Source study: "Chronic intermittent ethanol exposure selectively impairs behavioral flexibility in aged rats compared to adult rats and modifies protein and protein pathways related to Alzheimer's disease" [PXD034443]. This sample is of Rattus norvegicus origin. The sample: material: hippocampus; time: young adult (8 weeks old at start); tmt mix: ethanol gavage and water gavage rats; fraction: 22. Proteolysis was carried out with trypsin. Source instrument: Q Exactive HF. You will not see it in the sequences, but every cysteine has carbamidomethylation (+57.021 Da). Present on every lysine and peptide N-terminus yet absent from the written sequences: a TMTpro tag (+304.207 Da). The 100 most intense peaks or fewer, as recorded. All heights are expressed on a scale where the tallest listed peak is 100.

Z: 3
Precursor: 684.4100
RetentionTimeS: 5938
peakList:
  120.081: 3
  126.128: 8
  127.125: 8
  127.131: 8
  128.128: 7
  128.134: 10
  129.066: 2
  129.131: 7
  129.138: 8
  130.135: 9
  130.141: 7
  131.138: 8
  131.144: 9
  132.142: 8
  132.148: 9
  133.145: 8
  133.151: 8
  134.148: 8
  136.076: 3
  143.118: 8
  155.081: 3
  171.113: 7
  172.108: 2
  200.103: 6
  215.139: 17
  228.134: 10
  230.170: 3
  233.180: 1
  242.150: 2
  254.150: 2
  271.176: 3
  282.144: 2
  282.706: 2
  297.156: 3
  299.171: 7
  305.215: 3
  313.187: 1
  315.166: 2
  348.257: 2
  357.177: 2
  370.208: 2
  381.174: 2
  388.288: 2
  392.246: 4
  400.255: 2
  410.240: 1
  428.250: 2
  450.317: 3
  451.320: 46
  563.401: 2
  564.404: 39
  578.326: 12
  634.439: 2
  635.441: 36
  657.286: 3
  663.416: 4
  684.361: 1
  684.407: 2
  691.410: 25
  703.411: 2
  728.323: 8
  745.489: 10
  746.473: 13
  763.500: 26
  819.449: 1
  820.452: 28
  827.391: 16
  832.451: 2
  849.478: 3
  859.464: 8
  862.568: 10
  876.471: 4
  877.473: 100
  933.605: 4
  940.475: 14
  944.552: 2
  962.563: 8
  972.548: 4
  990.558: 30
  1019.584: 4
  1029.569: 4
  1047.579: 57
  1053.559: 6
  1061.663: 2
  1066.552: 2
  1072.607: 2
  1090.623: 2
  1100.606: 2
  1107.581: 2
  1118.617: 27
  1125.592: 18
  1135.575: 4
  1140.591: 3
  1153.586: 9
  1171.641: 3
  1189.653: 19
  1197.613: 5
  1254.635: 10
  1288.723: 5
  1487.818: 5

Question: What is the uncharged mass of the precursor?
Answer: Taking the proton mass 1.00728 off the m/z and then multiplying by 3 gives 2050.208 Da.

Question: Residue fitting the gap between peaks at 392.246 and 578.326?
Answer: It works out to 186.080, which fits tryptophan (W) (residue mass 186.079).

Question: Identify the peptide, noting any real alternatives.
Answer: SWIEGIGAAVQALK, 0.99

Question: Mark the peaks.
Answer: tag reporter = 126.128, tag reporter = 127.125, tag reporter = 127.131, tag reporter = 128.128, tag reporter = 128.134, int(GA) = 129.066, tag reporter = 129.131, tag reporter = 129.138, tag reporter = 130.135, tag reporter = 130.141, tag reporter = 131.138, tag reporter = 131.144, tag reporter = 132.142, tag reporter = 132.148, tag reporter = 133.145, tag reporter = 133.151, tag reporter = 134.148, int(GI-CO) = 143.118, int(GI) = 171.113, int(QA-CO) = 172.108, int(QA) = 200.103, int(VQ) = 228.134, int(IGA) = 242.150, y2 2+ = 282.706, int(AVQ) = 299.171, cleaved tag = 305.215, int(QAL) = 313.187, int(EGIG) = 357.177, int(AAVQ) = 370.208, b1 = 392.246, y1 = 451.320, y2 = 564.404, b2 = 578.326, y3 = 635.441, a3 = 663.416, prec 3+ = 684.407, b3 = 691.410, y4-H2O = 745.489, y4-NH3 = 746.473, y4 = 763.500, b4 = 820.452, a5 = 849.478, b5-H2O = 859.464, y5 = 862.568, b5 = 877.473, y6 = 933.605, a6 = 962.563, b6-H2O = 972.548, b6 = 990.558, a7 = 1019.584, b7-H2O = 1029.569, b7 = 1047.579, y8 = 1061.663, a8 = 1090.623, b8-H2O = 1100.606, b8 = 1118.617, b9-H2O = 1171.641, b9 = 1189.653, b10 = 1288.723, b12 = 1487.818